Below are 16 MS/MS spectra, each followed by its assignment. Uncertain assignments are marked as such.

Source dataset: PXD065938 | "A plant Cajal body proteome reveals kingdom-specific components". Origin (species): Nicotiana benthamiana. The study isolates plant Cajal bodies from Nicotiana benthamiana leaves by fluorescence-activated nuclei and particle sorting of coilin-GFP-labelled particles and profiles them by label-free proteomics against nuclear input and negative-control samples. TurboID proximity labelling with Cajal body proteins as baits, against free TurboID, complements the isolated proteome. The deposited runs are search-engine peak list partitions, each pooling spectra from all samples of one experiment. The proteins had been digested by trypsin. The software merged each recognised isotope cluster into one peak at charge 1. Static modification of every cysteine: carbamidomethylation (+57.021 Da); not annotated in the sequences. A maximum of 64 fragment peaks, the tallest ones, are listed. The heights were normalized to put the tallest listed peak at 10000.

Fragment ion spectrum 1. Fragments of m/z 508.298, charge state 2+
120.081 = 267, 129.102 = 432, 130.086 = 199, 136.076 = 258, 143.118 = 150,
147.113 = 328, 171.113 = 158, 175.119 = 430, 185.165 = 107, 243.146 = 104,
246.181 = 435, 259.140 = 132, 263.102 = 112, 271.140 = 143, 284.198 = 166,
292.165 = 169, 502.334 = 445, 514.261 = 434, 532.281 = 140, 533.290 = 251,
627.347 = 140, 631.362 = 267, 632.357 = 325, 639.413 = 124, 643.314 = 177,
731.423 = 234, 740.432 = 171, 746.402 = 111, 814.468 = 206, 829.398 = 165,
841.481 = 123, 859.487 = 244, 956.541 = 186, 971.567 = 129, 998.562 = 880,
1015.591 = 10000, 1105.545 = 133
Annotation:
| m/z | ion |
|---|---|
| 175.119 | y1 |
| 502.334 | y4 |
| 746.402 | y6 |
| 859.487 | y7 |
| 514.261 | b4 |
| 627.347 | b5 |
| 740.432 | b6 |
| 841.481 | b7 |
| 259.140 | y2-NH3 |
| 1015.591 | p |
Candidate: RIEDLITR 90%
Calculated monoisotopic mass: 1014.5822 Da; Residues the ladder does not order: E3-D4

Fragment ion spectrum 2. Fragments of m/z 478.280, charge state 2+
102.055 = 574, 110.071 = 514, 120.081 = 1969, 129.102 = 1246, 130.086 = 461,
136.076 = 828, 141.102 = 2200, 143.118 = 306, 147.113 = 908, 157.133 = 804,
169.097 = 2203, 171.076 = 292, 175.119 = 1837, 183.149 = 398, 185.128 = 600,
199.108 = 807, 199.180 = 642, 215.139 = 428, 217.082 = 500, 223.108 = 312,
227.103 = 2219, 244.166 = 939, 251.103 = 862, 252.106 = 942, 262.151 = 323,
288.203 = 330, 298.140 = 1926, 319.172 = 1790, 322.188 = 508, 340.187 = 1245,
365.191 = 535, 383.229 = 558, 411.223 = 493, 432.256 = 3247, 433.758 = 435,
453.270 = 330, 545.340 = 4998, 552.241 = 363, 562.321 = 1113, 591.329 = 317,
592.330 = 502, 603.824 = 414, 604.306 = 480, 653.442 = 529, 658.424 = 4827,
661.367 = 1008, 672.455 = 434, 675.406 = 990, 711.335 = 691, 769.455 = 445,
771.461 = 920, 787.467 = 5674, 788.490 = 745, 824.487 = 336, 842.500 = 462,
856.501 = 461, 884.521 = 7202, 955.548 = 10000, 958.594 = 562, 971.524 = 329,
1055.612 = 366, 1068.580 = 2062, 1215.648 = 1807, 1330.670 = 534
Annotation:
| m/z | ion |
|---|---|
| 175.119 | y1 |
| 262.151 | y2 |
| 319.172 | y3 |
| 432.256 | y4 |
| 545.340 | y5 |
| 658.424 | y6 |
| 787.467 | y7 |
| 884.521 | y8 |
| 169.097 | b2 |
| 298.140 | b3 |
| 411.223 | b4 |
| 769.455 | y7-H2O |
| 433.758 | y8-H2O++ |
| 141.102 | a2 |
| 383.229 | a4 |
| 199.108 | int. PE-CO |
| 227.103 | int. PE |
| 340.187 | int. PEI |
| 453.270 | int. PEIL |
| 102.055 | Imm-E |
Candidate: APEILLGSR 99%
Calculated monoisotopic mass: 954.5498 Da; Residues the ladder does not order: none

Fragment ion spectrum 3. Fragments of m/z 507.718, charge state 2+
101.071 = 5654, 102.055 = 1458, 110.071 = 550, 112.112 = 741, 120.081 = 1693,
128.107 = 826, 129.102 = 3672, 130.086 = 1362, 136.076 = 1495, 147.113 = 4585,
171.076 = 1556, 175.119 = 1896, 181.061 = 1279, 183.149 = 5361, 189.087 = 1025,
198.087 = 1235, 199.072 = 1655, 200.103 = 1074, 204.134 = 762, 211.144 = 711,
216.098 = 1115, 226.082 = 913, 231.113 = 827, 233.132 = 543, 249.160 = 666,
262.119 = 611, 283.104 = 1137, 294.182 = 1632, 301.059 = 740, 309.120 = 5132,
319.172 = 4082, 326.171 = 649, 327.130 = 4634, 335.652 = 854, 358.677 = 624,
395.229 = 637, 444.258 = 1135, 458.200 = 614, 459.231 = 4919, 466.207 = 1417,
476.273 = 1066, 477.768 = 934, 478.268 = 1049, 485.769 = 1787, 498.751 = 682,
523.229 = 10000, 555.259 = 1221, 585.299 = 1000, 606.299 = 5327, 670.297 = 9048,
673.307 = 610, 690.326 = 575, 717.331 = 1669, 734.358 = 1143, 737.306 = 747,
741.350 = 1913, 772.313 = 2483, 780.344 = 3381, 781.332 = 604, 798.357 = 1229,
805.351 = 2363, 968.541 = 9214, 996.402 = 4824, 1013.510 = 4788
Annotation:
| m/z | ion |
|---|---|
| 175.119 | y1 |
| 319.172 | y3 |
| 466.207 | y4 |
| 523.229 | y5 |
| 262.119 | y5++ |
| 670.297 | y6 |
| 335.652 | y6++ |
| 798.357 | y7 |
| 459.231 | y5-CH4SO |
| 606.299 | y6-CH4SO |
| 734.358 | y7-CH4SO |
| 780.344 | y7-H2O |
| 781.332 | y7-NH3 |
| 199.072 | b2-H2O |
| 327.130 | b3-H2O |
| 102.055 | a1 |
| 189.087 | a2 |
| 101.071 | Imm-Q |
| 120.081 | Imm-F |
Candidate: ESQFGM[Oxidation]GSR 99%
Calculated monoisotopic mass: 1013.4236 Da; Residues the ladder does not order: E1-S2, G7-S8

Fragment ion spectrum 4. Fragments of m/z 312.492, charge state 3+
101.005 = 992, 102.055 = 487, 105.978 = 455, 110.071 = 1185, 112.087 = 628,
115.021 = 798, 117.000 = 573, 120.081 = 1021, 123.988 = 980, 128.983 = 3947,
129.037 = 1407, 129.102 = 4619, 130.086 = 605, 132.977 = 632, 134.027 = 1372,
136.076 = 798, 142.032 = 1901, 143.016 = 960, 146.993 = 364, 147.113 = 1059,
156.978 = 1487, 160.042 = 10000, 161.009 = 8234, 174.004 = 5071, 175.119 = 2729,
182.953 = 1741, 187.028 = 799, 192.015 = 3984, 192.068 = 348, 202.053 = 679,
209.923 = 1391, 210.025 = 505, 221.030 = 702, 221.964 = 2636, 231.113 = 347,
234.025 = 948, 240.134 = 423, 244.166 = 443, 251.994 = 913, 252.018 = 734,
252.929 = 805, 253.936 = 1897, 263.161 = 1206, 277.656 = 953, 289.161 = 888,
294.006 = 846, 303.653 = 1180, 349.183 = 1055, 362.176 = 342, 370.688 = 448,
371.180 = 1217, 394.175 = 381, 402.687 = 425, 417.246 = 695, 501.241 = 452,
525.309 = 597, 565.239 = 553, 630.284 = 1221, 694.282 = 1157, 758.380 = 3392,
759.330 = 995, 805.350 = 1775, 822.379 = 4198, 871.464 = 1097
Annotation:
| m/z | ion |
|---|---|
| 175.119 | y1 |
| 289.161 | y2 |
| 565.239 | y4 |
| 694.282 | y5 |
| 822.379 | y6 |
| 501.241 | y4-CH4SO |
| 758.380 | y6-CH4SO |
| 805.350 | y6-NH3 |
| 402.687 | y6-H2O++ |
| 630.284 | b5-NH3 |
| 102.055 | Imm-E |
| 112.087 | Imm-R-NH3 |
Candidate: LKEEM[Oxidation]NR 90%
Calculated monoisotopic mass: 934.4542 Da; Residues the ladder does not order: E4-M5

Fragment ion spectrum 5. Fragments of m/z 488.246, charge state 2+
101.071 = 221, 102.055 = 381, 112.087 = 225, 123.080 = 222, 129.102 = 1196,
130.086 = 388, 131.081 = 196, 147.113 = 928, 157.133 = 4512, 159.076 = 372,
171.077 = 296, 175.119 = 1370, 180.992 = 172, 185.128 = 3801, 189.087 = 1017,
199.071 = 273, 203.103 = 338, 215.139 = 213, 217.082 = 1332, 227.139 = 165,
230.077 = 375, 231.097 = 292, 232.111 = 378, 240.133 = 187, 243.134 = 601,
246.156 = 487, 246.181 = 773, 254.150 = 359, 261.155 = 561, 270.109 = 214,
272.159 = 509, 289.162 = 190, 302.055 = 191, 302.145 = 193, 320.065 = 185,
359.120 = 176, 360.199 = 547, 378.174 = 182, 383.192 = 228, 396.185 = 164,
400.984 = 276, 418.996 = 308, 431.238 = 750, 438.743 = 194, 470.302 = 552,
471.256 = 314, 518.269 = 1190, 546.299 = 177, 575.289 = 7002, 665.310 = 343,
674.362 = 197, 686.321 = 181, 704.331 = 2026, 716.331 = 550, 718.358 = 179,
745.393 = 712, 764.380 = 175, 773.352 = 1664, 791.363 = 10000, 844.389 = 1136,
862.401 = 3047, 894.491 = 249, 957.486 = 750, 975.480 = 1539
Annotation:
| m/z | ion |
|---|---|
| 175.119 | y1 |
| 289.162 | y2 |
| 360.199 | y3 |
| 431.238 | y4 |
| 518.269 | y5 |
| 575.289 | y6 |
| 704.331 | y7 |
| 791.363 | y8 |
| 396.185 | y8++ |
| 862.401 | y9 |
| 185.128 | b2 |
| 272.159 | b3 |
| 686.321 | y7-H2O |
| 773.352 | y8-H2O |
| 844.389 | y9-H2O |
| 254.150 | b3-H2O |
| 383.192 | b4-H2O |
| 157.133 | a2 |
| 975.480 | p |
| 131.081 | int. AS-CO |
| 159.076 | int. AS |
| 189.087 | int. SE-CO |
| 199.071 | int. SE-H2O |
| 217.082 | int. SE |
| 102.055 | Imm-E |
| 112.087 | Imm-R-NH3 |
Candidate: LASEGSAANR 99%
Calculated monoisotopic mass: 974.4781 Da; Residues the ladder does not order: none

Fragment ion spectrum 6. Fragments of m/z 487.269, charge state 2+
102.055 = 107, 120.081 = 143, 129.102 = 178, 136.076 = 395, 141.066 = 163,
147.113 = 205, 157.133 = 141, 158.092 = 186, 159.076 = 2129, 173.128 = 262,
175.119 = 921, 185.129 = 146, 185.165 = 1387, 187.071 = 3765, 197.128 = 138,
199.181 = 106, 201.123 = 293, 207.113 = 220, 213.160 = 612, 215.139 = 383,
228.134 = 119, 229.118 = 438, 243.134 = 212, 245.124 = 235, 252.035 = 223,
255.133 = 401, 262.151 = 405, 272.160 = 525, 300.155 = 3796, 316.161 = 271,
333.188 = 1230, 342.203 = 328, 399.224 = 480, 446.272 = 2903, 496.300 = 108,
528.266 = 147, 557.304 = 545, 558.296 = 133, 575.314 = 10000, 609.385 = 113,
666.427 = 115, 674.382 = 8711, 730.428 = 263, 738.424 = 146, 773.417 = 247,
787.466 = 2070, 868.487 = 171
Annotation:
| m/z | ion |
|---|---|
| 175.119 | y1 |
| 262.151 | y2 |
| 333.188 | y3 |
| 446.272 | y4 |
| 575.314 | y5 |
| 674.382 | y6 |
| 787.466 | y7 |
| 187.071 | b2 |
| 300.155 | b3 |
| 399.224 | b4 |
| 528.266 | b5 |
| 158.092 | y1-NH3 |
| 245.124 | y2-NH3 |
| 316.161 | y3-NH3 |
| 557.304 | y5-H2O |
| 159.076 | a2 |
| 272.160 | a3 |
| 157.133 | int. AL-CO |
| 185.129 | int. AL |
| 185.165 | int. LV-CO |
| 201.123 | int. VE-CO |
| 213.160 | int. LV |
| 215.139 | int. EI-CO |
| 229.118 | int. VE |
| 243.134 | int. EI |
| 342.203 | int. LVE |
| 102.055 | Imm-E |
Candidate: DALVEIASR 99%
Calculated monoisotopic mass: 972.5240 Da; Residues the ladder does not order: D1-A2

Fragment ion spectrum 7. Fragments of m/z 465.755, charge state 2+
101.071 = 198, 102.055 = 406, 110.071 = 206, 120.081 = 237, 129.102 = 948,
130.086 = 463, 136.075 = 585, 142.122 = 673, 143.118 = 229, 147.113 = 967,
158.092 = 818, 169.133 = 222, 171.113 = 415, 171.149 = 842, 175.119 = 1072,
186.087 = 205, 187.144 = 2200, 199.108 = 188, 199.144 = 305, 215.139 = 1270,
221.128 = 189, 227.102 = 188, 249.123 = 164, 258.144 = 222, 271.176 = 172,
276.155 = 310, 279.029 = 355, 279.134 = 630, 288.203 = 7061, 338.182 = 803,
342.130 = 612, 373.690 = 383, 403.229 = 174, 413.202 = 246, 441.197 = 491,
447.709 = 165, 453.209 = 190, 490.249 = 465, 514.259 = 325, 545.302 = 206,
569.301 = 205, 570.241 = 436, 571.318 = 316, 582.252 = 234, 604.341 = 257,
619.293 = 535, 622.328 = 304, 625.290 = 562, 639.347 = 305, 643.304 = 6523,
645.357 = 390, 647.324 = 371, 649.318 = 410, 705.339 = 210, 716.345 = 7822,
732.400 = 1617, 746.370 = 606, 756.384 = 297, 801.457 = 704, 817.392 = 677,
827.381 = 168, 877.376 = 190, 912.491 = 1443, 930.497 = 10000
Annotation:
| m/z | ion |
|---|---|
| 175.119 | y1 |
| 288.203 | y2 |
| 403.229 | y3 |
| 645.357 | y5 |
| 801.457 | y6 |
| 643.304 | b5 |
| 756.384 | b6 |
| 158.092 | y1-NH3 |
| 271.176 | y2-NH3 |
| 625.290 | b5-H2O |
| 102.055 | a1 |
| 930.497 | p |
| 514.259 | int. RELD |
Candidate: ERELDLR 95%
Calculated monoisotopic mass: 929.4930 Da; Residues the ladder does not order: E3-L4

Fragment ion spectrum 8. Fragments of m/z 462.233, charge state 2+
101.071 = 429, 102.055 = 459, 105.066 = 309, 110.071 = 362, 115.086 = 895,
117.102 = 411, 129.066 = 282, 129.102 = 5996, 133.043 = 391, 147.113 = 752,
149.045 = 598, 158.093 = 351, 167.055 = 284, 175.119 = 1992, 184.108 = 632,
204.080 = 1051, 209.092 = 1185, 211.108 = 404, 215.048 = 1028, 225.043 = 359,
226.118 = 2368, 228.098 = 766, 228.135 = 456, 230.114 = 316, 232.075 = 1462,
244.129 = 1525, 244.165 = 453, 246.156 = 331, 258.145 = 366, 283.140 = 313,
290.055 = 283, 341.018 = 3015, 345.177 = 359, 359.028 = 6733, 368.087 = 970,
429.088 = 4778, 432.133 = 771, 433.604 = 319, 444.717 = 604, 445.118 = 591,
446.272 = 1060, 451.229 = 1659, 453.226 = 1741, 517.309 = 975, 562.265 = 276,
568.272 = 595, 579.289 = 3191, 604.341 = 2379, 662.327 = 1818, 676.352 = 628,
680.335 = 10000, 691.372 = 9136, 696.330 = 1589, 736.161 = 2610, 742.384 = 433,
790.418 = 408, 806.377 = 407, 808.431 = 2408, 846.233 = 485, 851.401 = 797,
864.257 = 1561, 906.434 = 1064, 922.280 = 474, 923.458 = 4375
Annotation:
| m/z | ion |
|---|---|
| 175.119 | y1 |
| 451.229 | y3 |
| 579.289 | y4 |
| 680.335 | y5 |
| 808.431 | y6 |
| 244.129 | b2 |
| 345.177 | b3 |
| 158.093 | y1-NH3 |
| 562.265 | y4-NH3 |
| 662.327 | y5-H2O |
| 790.418 | y6-H2O |
| 226.118 | b2-H2O |
| 453.226 | p-H2O++ |
| 923.458 | p |
| 101.071 | Imm-Q |
| 102.055 | Imm-E |
Candidate: DKTQFER 98%
Calculated monoisotopic mass: 922.4508 Da; Residues the ladder does not order: F5-E6

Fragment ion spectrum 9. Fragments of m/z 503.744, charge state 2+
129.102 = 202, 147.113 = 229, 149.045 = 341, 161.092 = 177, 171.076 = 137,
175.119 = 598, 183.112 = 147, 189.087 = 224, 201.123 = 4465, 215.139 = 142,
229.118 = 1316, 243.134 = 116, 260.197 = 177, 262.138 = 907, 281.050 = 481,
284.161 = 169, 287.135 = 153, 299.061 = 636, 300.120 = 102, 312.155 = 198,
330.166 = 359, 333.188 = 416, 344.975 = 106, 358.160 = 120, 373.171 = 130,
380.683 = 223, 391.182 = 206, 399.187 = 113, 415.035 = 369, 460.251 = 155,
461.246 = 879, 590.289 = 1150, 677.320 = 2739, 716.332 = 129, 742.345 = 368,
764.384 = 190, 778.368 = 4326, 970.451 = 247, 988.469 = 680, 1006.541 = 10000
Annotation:
| m/z | ion |
|---|---|
| 175.119 | y1 |
| 333.188 | y3 |
| 461.246 | y4 |
| 590.289 | y5 |
| 677.320 | y6 |
| 778.368 | y7 |
| 229.118 | b2 |
| 330.166 | b3 |
| 287.135 | y5-NH3++ |
| 380.683 | y7-H2O++ |
| 312.155 | b3-H2O |
| 399.187 | b4-H2O |
| 201.123 | a2 |
| 161.092 | int. TS-CO |
| 171.076 | int. TS-H2O |
| 189.087 | int. TS |
| 215.139 | int. LT |
Candidate: DLTSEQASR 99%
Calculated monoisotopic mass: 1005.4727 Da; Residues the ladder does not order: D1-L2, A7-S8

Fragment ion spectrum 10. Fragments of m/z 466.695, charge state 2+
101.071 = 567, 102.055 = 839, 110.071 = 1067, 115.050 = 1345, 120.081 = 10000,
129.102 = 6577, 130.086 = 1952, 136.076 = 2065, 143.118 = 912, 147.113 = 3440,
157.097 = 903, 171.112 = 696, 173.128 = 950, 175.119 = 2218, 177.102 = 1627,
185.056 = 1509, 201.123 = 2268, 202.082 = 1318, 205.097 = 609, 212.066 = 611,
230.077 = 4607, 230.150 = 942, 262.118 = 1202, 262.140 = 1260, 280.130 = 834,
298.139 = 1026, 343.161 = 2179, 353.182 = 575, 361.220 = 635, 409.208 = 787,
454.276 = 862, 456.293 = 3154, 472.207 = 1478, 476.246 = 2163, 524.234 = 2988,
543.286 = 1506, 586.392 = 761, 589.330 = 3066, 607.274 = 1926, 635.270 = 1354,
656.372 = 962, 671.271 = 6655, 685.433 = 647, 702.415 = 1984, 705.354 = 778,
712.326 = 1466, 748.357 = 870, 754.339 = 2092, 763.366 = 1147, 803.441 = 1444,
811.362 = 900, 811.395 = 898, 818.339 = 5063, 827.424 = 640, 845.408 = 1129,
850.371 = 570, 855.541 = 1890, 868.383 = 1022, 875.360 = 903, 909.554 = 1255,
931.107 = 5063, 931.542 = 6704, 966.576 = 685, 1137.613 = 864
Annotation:
| m/z | ion |
|---|---|
| 147.113 | y1 |
| 262.140 | y2 |
| 409.208 | y3 |
| 524.234 | y4 |
| 671.271 | y5 |
| 818.339 | y6 |
| 875.360 | y7 |
| 115.050 | b2 |
| 262.118 | b3 |
| 129.102 | y1-H2O |
| 130.086 | y1-NH3 |
| 607.274 | y5-CH4SO |
| 754.339 | y6-CH4SO |
| 811.362 | y7-CH4SO |
| 120.081 | Imm-F |
Candidate: GGFM[Oxidation]DFDK 99%
Calculated monoisotopic mass: 931.3746 Da; Protein match: Large ribosomal subunit protein uL1c (LOC107809424, A0AC58TA48); Protein positions: 209-216; Residues the ladder does not order: none

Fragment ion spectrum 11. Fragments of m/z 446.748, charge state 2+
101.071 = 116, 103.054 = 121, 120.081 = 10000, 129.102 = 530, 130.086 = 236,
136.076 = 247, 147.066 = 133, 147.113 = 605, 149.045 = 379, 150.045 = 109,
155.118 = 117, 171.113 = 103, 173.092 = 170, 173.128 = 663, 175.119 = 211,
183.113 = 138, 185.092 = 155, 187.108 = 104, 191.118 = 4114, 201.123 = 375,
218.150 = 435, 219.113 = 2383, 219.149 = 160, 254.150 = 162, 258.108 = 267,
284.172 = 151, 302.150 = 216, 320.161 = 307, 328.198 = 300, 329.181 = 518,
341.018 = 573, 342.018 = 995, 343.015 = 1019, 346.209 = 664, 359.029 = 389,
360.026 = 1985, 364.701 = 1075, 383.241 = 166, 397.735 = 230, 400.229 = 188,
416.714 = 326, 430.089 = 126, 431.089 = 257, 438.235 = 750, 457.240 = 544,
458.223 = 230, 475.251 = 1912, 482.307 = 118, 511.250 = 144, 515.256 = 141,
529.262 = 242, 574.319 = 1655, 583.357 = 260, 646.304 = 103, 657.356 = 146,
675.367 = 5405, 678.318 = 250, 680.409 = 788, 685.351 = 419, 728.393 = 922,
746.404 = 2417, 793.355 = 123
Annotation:
| m/z | ion |
|---|---|
| 147.113 | y1 |
| 284.172 | y2 |
| 383.241 | y3 |
| 482.307 | y4 |
| 583.357 | y5 |
| 680.409 | y6 |
| 129.102 | y1-H2O |
| 130.086 | y1-NH3 |
| 185.092 | a2 |
| 438.235 | p-NH3++ |
| 101.071 | Imm-Q |
Candidate: [Gln->pyro-Glu]-QTPTVVHK 90%
Calculated monoisotopic mass: 891.4814 Da; Residues the ladder does not order: Q1-T2

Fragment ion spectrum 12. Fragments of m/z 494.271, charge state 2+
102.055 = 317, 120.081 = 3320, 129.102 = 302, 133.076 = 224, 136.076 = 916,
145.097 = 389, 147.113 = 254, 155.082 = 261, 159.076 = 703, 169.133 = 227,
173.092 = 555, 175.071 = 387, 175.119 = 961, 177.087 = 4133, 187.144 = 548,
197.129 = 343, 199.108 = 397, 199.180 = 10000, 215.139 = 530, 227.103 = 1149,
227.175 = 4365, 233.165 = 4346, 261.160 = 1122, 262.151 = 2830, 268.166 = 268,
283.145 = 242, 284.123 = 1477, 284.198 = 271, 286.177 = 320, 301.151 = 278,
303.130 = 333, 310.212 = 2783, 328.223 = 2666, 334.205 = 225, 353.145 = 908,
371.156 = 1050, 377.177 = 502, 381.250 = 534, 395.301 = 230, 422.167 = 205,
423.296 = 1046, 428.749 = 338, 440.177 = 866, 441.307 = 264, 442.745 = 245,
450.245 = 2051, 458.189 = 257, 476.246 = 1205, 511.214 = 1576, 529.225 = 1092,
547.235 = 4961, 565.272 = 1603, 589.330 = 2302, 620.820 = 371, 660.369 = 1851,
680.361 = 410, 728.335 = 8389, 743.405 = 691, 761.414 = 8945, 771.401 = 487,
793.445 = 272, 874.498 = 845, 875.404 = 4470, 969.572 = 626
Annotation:
| m/z | ion |
|---|---|
| 177.087 | y2 |
| 547.235 | y6 |
| 227.175 | b2 |
| 328.223 | b3 |
| 441.307 | b4 |
| 159.076 | y2-H2O |
| 303.130 | y4-H2O |
| 529.225 | y6-H2O |
| 310.212 | b3-H2O |
| 423.296 | b4-H2O |
| 793.445 | b8-H2O |
| 199.180 | a2 |
| 284.123 | int. PEG |
| 371.156 | int. PEGS |
| 458.189 | int. PEGSS |
| 102.055 | Imm-E |
Candidate: LITLPEGSSA 90%
Calculated monoisotopic mass: 986.5284 Da; Residues the ladder does not order: P5-S8, S9-A10

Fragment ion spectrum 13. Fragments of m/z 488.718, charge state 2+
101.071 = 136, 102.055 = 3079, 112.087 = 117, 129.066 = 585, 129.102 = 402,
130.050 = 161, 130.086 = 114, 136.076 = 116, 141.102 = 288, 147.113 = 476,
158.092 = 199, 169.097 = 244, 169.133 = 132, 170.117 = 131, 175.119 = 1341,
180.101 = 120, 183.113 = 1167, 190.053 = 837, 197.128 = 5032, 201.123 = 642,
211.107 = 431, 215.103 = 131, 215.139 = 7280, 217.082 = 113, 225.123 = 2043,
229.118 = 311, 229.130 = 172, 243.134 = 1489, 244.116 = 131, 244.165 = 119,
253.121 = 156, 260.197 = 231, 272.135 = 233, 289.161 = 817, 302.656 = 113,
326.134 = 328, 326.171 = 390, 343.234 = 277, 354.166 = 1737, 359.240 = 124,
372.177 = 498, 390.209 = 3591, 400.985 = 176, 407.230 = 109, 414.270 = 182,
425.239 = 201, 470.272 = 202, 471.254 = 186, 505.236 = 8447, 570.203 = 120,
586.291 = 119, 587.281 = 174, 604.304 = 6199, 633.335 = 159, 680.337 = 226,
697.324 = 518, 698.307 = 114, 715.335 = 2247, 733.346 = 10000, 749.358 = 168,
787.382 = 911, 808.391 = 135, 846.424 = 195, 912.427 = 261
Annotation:
| m/z | ion |
|---|---|
| 147.113 | y1 |
| 343.234 | y3 |
| 414.270 | y4 |
| 787.382 | y7 |
| 190.053 | b1 |
| 129.102 | y1-H2O |
| 130.086 | y1-NH3 |
| 570.203 | b5-CH4SO |
| 102.055 | Imm-E |
Candidate: [Acetyl]-M[Oxidation]EEDAPVK 75%

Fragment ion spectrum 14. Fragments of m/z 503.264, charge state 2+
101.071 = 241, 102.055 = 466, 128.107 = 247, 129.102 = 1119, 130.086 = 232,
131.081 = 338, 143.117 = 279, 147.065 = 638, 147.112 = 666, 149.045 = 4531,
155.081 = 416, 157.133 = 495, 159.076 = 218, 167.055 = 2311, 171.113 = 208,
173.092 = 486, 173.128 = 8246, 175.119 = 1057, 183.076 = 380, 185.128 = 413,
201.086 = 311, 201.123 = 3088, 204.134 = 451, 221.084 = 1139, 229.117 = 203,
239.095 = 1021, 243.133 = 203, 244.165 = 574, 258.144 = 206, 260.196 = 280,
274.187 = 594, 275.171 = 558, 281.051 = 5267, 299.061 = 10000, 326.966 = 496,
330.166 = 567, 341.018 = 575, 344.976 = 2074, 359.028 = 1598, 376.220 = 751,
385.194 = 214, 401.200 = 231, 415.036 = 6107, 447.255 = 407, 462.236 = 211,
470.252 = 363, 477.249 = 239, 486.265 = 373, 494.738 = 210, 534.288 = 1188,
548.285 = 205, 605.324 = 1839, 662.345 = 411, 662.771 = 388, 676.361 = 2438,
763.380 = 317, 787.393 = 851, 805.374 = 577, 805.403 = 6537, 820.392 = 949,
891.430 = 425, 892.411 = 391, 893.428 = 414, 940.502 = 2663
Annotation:
| m/z | ion |
|---|---|
| 147.112 | y1 |
| 204.134 | y2 |
| 275.171 | y3 |
| 376.220 | y4 |
| 447.255 | y5 |
| 534.288 | y6 |
| 605.324 | y7 |
| 676.361 | y8 |
| 805.403 | y9 |
| 201.123 | b2 |
| 330.166 | b3 |
| 401.200 | b4 |
| 129.102 | y1-H2O |
| 130.086 | y1-NH3 |
| 258.144 | y3-NH3 |
| 787.393 | y9-H2O |
| 173.128 | a2 |
| 102.055 | Imm-E |
Candidate: SIEAASATAGK 99%
Calculated monoisotopic mass: 1004.5138 Da; Protein match: Nuclear pore complex protein TPRa (NbTPRa, W6JLY5); Protein positions: 1017-1027; Residues the ladder does not order: S1-I2

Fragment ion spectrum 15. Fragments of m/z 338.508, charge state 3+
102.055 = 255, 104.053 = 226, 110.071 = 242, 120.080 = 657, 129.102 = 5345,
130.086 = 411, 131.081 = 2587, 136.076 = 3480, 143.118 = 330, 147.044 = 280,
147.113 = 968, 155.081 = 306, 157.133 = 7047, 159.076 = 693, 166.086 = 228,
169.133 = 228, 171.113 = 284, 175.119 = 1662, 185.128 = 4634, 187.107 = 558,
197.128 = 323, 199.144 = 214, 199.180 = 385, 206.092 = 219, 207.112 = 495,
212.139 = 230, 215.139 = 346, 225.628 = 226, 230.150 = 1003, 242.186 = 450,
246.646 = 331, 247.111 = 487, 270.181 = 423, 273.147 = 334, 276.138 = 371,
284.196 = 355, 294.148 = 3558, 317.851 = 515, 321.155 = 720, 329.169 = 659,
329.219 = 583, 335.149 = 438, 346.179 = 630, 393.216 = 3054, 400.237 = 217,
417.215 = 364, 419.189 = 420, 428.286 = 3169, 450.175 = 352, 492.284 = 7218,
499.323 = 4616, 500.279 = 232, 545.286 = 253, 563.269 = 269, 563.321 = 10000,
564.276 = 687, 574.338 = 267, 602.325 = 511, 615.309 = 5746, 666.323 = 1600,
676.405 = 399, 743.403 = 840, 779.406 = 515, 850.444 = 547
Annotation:
| m/z | ion |
|---|---|
| 147.113 | y1 |
| 225.628 | y3++ |
| 666.323 | y5 |
| 779.406 | y6 |
| 850.444 | y7 |
| 129.102 | y1-H2O |
| 130.086 | y1-NH3 |
| 602.325 | y5-CH4SO |
| 417.215 | y7-NH3++ |
| 207.112 | a2 |
| 104.053 | Imm-M |
| 136.076 | Imm-Y |
Candidate: YAITDM[Oxidation]RK 90%
Calculated monoisotopic mass: 1012.5012 Da; Residues the ladder does not order: T4-D5, M6-R7

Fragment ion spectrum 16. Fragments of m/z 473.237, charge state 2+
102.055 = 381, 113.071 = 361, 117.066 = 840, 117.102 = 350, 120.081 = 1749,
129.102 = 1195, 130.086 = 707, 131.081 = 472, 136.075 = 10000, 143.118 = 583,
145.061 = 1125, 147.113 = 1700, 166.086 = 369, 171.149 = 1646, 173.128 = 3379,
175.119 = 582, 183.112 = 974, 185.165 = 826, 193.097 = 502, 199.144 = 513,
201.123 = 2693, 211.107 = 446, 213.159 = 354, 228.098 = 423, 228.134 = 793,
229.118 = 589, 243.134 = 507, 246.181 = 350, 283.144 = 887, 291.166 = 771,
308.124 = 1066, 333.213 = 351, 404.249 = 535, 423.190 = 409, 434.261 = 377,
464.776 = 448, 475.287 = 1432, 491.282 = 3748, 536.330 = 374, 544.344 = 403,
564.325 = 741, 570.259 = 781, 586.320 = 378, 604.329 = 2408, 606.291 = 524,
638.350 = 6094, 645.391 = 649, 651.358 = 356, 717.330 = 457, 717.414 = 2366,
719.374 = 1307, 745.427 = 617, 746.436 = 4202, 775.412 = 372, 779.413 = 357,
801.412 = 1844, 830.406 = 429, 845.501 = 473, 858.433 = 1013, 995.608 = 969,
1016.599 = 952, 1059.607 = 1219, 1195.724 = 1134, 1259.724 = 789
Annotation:
| m/z | ion |
|---|---|
| 147.113 | y1 |
| 246.181 | y2 |
| 333.213 | y3 |
| 434.261 | y4 |
| 491.282 | y5 |
| 638.350 | y6 |
| 801.412 | y7 |
| 858.433 | y8 |
| 145.061 | b2 |
| 308.124 | b3 |
| 129.102 | y1-H2O |
| 130.086 | y1-NH3 |
| 117.066 | a2 |
| 120.081 | Imm-F |
| 136.075 | Imm-Y |
Candidate: SGYFGTSVK 99%
Calculated monoisotopic mass: 944.4603 Da; Residues the ladder does not order: none